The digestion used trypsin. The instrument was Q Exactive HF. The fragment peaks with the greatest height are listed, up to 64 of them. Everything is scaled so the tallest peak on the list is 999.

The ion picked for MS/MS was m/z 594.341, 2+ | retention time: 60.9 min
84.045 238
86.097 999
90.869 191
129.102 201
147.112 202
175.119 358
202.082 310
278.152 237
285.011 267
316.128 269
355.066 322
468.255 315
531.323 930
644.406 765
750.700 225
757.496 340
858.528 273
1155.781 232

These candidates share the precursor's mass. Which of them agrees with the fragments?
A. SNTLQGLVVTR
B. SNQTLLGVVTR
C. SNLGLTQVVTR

B, SNQTLLGVVTR. Matched ions (b and y): 3 for A, 6 for B and 2 for C.

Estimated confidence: secure, 99%
Peak assignments: 84.045 is Q-17 immonium; 86.097 is L/I immonium; 175.119 is y1; 202.082 is b2; 531.323 is y5; 644.406 is y6; 757.496 is y7; 858.528 is y8